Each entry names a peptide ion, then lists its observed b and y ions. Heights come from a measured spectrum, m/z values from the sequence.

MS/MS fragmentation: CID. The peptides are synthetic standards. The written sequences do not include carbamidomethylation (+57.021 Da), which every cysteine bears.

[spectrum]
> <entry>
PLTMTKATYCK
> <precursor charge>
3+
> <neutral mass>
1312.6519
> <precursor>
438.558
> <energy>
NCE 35
MZ;Relative [%];Annotation
147.113;1;y_1
211.144;13;b_2
235.607;1;y_3^2+
286.131;1;y_4^2+
307.143;3;y_2
312.192;9;b_3
321.649;5;y_5^2+
336.691;1;b_6^2+
372.210;4;b_7^2+
385.697;4;y_6^2+
422.733;2;b_8^2+
436.221;1;y_7^2+
443.232;1;b_4
470.207;11;y_3
501.741;11;y_8^2+
544.280;8;b_5
552.265;100;y_9^2+
571.254;18;y_4
584.280;6;b_10^2+
608.807;57;y_10^2+
642.292;25;y_5
672.375;6;b_6
743.412;1;b_7
770.387;2;y_6
844.460;1;b_8
871.434;4;y_7
1002.475;1;y_8
1007.523;1;b_9

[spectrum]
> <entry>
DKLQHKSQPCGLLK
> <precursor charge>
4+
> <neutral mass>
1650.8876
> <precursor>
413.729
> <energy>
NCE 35
MZ;Relative [%];Annotation
147.113;10;y_1
187.144;3;y_3^2+
208.115;1;b_5^3+
215.655;1;y_4^2+
243.140;2;b_4^2+
244.129;4;b_2
250.813;1;b_6^3+
260.197;13;y_2
279.824;1;b_7^3+
295.670;3;y_5^2+
311.669;7;b_5^2+
322.510;7;b_8^3+
344.195;82;y_9^3+
344.197;82;y_6^2+
354.861;44;b_9^3+
357.213;6;b_3
373.281;13;y_3
375.716;16;b_6^2+
389.882;7;y_10^3+
408.205;1;b_10^3+
408.226;1;y_7^2+
419.233;3;b_7^2+
427.212;10;b_11^3+
430.302;100;y_4
432.568;6;y_11^3+
451.742;7;y_8^2+
464.907;21;b_12^3+
483.262;70;b_8^2+
485.272;5;b_4
502.601;7;b_13^3+
512.961;13;y_13^3+
515.789;17;y_9^2+
531.788;13;b_9^2+
584.319;15;y_10^2+
590.333;15;y_5
611.803;6;b_10^2+
622.331;3;b_5
640.314;17;b_11^2+
648.348;1;y_11^2+
687.386;16;y_6
696.856;49;b_12^2+
704.890;2;y_12^2+
750.426;1;b_6
753.398;1;b_13^2+
815.444;1;y_7
837.458;1;b_7
902.476;1;y_8
965.516;1;b_8

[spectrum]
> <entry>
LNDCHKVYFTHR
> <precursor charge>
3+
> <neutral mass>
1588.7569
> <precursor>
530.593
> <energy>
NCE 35
MZ;Relative [%];Annotation
156.593;1;y_2^2+
175.119;7;y_1
207.116;1;y_3^2+
228.134;10;b_2
280.651;1;y_4^2+
312.178;7;y_2
343.161;8;b_3
362.182;8;y_5^2+
384.677;11;b_6^2+
411.716;15;y_6^2+
413.226;21;y_3
434.211;35;b_7^2+
475.764;13;y_7^2+
503.192;23;b_4
515.742;46;b_8^2+
544.293;10;y_8^2+
560.294;32;y_4
589.277;15;b_9^2+
624.309;36;y_9^2+
639.800;2;b_10^2+
640.251;15;b_5
681.822;100;y_10^2+
708.330;20;b_11^2+
723.357;55;y_5
738.844;72;y_11^2+
768.346;9;b_6
822.426;13;y_6
867.414;5;b_7
950.521;1;y_7
1030.477;1;b_8
1087.580;1;y_8
1177.546;1;b_9

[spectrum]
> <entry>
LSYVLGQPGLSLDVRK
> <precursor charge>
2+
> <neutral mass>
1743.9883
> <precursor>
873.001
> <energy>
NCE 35
MZ;Relative [%];Annotation
303.214;2;y_2
364.187;3;b_3
402.282;14;y_3
444.269;1;y_8^2+
463.255;7;b_4
492.795;2;y_9^2+
517.309;3;y_4
576.339;5;b_5
585.336;3;y_11^2+
630.393;5;y_5
633.361;3;b_6
641.878;7;y_12^2+
691.412;7;y_13^2+
717.425;10;y_6
761.419;10;b_7
772.943;10;y_14^2+
799.949;2;b_15^2+
816.459;4;y_15^2+
830.509;3;y_7
858.472;2;b_8
887.531;3;y_8
915.493;1;b_9
984.584;100;y_9
1028.578;4;b_10
1112.642;8;y_10
1115.609;1;b_11
1169.664;40;y_11
1228.694;1;b_12
1282.748;16;y_12
1343.721;5;b_13
1381.816;1;y_13
1442.789;1;b_14
1544.880;1;y_14
1598.890;1;b_15
1631.911;1;y_15

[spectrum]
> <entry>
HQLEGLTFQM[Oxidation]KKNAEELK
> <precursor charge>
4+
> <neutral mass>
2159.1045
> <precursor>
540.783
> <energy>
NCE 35
MZ;Relative [%];Annotation
190.108;1;b_3^2+
195.123;1;y_3^2+
254.629;2;b_4^2+
260.197;30;y_2
266.125;7;b_2
277.824;1;y_7^3+
283.140;2;b_5^2+
295.163;1;y_5^2+
339.682;1;b_6^2+
352.185;1;y_6^2+
369.534;1;y_9^3+
379.209;6;b_3
389.239;3;y_3
390.206;21;b_7^2+
412.220;2;y_10^3+
416.232;3;y_7^2+
461.243;21;y_11^3+
463.740;2;b_8^2+
480.280;7;y_8^2+
508.251;11;b_4
518.282;5;y_4
527.769;6;b_9^2+
532.620;21;y_13^3+
548.284;3;b_14^3+
551.627;5;y_14^3+
553.797;6;y_9^2+
565.273;36;b_5
589.319;7;y_5
591.298;4;b_15^3+
601.287;6;b_10^2+
617.827;21;y_10^2+
632.336;25;y_16^3+
665.335;2;b_11^2+
672.007;11;b_17^3+
675.022;14;y_17^3+
678.357;48;b_6
691.361;38;y_11^2+
703.362;9;y_6
729.382;7;b_12^2+
741.885;100;y_12^2+
779.405;12;b_7
786.404;3;b_13^2+
798.427;4;y_13^2+
826.937;18;y_14^2+
831.457;2;y_7
886.443;1;b_15^2+
891.459;4;y_15^2+
926.473;3;b_8
948.001;1;y_16^2+
959.552;1;y_8
1007.507;1;b_17^2+
1054.532;1;b_9
1106.587;1;y_9
1201.567;1;b_10
1234.646;1;y_10
1457.757;1;b_12

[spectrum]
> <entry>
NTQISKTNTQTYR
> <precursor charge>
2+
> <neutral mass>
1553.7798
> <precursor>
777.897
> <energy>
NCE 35
MZ;Relative [%];Annotation
216.098;1;b_2
338.182;3;y_2
344.156;19;b_3
387.211;1;b_7^2+
439.230;10;y_3
442.217;1;y_7^2+
444.233;1;b_8^2+
457.241;15;b_4
506.265;1;y_8^2+
544.273;5;b_5
549.781;3;y_9^2+
558.786;1;b_10^2+
567.289;7;y_4
606.323;6;y_10^2+
609.310;1;b_11^2+
668.336;10;y_5
670.352;22;y_11^2+
672.367;3;b_6
690.841;1;b_12^2+
720.876;25;y_12^2+
782.379;6;y_6
883.427;77;y_7
887.458;4;b_8
988.506;2;b_9
1011.522;31;y_8
1098.554;100;y_9
1116.564;2;b_10
1211.638;32;y_10
1217.612;1;b_11
1339.696;4;y_11
1380.675;2;b_12

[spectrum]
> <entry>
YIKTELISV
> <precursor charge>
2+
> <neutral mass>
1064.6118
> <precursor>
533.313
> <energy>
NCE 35
MZ;Relative [%];Annotation
205.118;45;y_2
277.155;14;b_2
318.174;6;b_5^2+
318.202;6;y_3
374.716;1;b_6^2+
395.239;1;y_7^2+
405.250;3;b_3
431.258;10;b_7^2+
431.286;10;y_4
451.781;2;y_8^2+
474.774;40;b_8^2+
506.297;2;b_4
560.329;1;y_5
635.340;4;b_5
661.377;5;y_6
748.424;14;b_6
789.472;52;y_7
861.508;100;b_7
902.556;1;y_8
948.540;11;b_8

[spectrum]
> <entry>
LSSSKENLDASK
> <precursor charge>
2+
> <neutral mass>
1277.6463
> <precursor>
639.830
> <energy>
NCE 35
MZ;Relative [%];Annotation
201.123;5;b_2
234.145;13;y_2
288.155;2;b_3
305.182;43;y_3
324.172;1;y_6^2+
375.187;2;b_4
420.209;18;y_4
430.230;1;b_8^2+
452.740;10;y_8^2+
487.743;5;b_9^2+
496.256;20;y_9^2+
503.282;7;b_5
523.262;1;b_10^2+
533.293;9;y_5
539.772;100;y_10^2+
566.778;1;b_11^2+
583.288;93;y_11^2+
632.325;9;b_6
647.336;15;y_6
746.368;5;b_7
776.378;65;y_7
859.452;12;b_8
904.473;21;y_8
974.479;52;b_9
991.505;22;y_9
1045.516;16;b_10
1078.537;22;y_10
1132.548;17;b_11
1165.570;4;y_11

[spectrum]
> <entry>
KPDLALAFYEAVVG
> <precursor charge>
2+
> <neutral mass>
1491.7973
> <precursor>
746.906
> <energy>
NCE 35
MZ;Relative [%];Annotation
226.155;1;b_2
274.176;2;y_3
341.182;1;b_3
345.213;1;y_4
355.216;1;b_7^2+
454.266;5;b_4
474.256;1;y_5
510.282;7;b_9^2+
525.303;7;b_5
574.803;2;b_10^2+
610.322;23;b_11^2+
637.319;9;y_6
638.387;18;b_6
659.856;100;b_12^2+
709.390;82;b_13^2+
709.424;82;b_7
784.388;4;y_7
855.425;3;y_8
856.493;13;b_8
968.509;1;y_9
1019.556;5;b_9
1039.546;1;y_10
1148.599;3;b_10
1152.630;1;y_11
1219.636;10;b_11
1267.657;1;y_12
1318.704;24;b_12

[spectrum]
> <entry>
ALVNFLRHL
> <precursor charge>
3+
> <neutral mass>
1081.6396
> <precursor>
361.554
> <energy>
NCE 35
MZ;Relative [%];Annotation
132.102;1;y_1
135.084;1;y_2^2+
185.128;32;b_2
213.135;1;y_3^2+
269.161;1;y_2
269.677;1;y_4^2+
284.197;2;b_3
343.211;2;y_5^2+
398.240;1;b_4
400.232;18;y_6^2+
407.750;1;b_7^2+
425.262;1;y_3
449.767;100;y_7^2+
476.280;3;b_8^2+
506.309;32;y_8^2+
538.346;1;y_4
545.308;1;b_5
658.392;1;b_6
685.414;1;y_5
799.457;1;y_6
814.493;1;b_7
898.526;1;y_7

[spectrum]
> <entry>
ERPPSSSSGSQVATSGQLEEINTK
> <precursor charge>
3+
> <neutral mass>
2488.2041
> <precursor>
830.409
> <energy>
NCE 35
MZ;Relative [%];Annotation
248.160;3;y_2
284.148;1;b_5^2+
286.151;3;b_2
362.203;38;y_3
371.180;1;b_7^2+
414.696;1;b_8^2+
443.207;1;b_9^2+
475.287;21;y_4
480.257;1;b_4
486.723;4;b_10^2+
516.272;2;y_9^2+
550.752;23;b_11^2+
559.788;3;y_10^2+
567.289;2;b_5
600.286;75;b_12^2+
604.330;43;y_5
610.312;9;y_11^2+
635.805;100;b_13^2+
645.830;12;y_12^2+
654.321;4;b_6
686.329;61;b_14^2+
729.845;48;b_15^2+
733.373;64;y_6
741.353;7;b_7
758.355;26;b_16^2+
802.910;5;y_15^2+
822.385;23;b_17^2+
846.457;39;y_7
874.937;5;y_17^2+
885.406;4;b_9
918.453;1;y_18^2+
943.448;49;b_19^2+
961.969;3;y_19^2+
972.438;5;b_10
974.515;20;y_8
1005.485;4;y_20^2+
1007.969;61;b_20^2+
1031.537;73;y_9
1100.497;14;b_11
1118.569;36;y_10
1199.565;14;b_12
1219.616;46;y_11
1270.602;9;b_13
1290.654;31;y_12
1371.650;9;b_14
1389.722;6;y_13
1458.682;1;b_15
1515.703;2;b_16

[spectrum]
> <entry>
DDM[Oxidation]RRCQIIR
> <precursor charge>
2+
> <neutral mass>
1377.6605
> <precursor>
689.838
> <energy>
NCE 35
MZ;Relative [%];Annotation
288.203;1;y_2
345.653;1;b_5^2+
378.097;1;b_3
401.287;1;y_3
423.242;1;y_6^2+
501.293;2;y_7^2+
529.346;3;y_4
534.198;3;b_4
546.240;1;b_8^2+
574.811;24;y_8^2+
632.324;100;y_9^2+
689.376;1;y_5
845.477;2;y_6
850.329;1;b_6
978.388;1;b_7
1001.579;1;y_7
1091.472;1;b_8
1204.556;2;b_9

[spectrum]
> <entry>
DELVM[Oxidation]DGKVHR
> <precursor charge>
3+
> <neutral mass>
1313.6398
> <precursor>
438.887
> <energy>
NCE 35
MZ;Relative [%];Annotation
175.119;1;y_1
206.127;1;y_3^2+
245.077;16;b_2
270.174;1;y_4^2+
298.685;3;y_5^2+
312.178;2;y_2
356.198;1;y_6^2+
358.161;6;b_3
411.246;2;y_3
429.716;10;y_7^2+
452.708;1;b_8^2+
457.229;1;b_4
479.250;47;y_8^2+
502.242;1;b_9^2+
535.792;100;y_9^2+
539.341;1;y_4
570.771;1;b_10^2+
596.363;1;y_5
600.314;1;y_10^2+
604.265;1;b_5
711.390;1;y_6
719.292;1;b_6
776.313;1;b_7
858.425;1;y_7
904.408;1;b_8
1003.477;1;b_9